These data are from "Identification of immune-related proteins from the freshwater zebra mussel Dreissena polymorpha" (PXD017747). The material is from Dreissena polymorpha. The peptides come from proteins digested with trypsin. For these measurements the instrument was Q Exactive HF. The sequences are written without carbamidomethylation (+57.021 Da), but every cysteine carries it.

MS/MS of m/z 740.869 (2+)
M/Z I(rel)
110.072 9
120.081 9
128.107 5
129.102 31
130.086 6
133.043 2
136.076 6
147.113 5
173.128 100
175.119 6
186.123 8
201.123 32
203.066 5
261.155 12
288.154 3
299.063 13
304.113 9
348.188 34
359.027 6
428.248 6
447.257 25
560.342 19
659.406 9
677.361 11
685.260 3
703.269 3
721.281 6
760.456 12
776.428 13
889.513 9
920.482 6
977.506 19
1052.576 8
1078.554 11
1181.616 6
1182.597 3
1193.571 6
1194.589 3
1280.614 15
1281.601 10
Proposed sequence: SISDTGCTVIVSGGK (99%)
Elemental formula: C60H105N17O24S; Calculated monoisotopic mass: 1479.7239 Da; Matched intensity: 75%; Bonds covered: 12 of 14; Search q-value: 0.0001; Protein match: T-complex protein 1 subunit theta (DPMN_046421, A0A9D4I0I3); Precursor neutral mass: 1479.723 Da; Residues whose order the peaks leave open: S1-I2
Fragment assignments: 129.102 y1-H2O, 130.086 y1-NH3, 133.043 immonium C(cam), 147.113 y1, 173.128 a2, 186.123 y2-H2O, 201.123 b2, 203.066 internal SD, 261.155 y3, 288.154 b3, 304.113 internal SDT, 348.188 y4, 447.257 y5, 560.342 y6, 659.406 y7, 703.269 b7-H2O, 721.281 b7, 760.456 y8, 920.482 y9, 977.506 y10, 1078.554 y11, 1193.571 y12, 1280.614 y13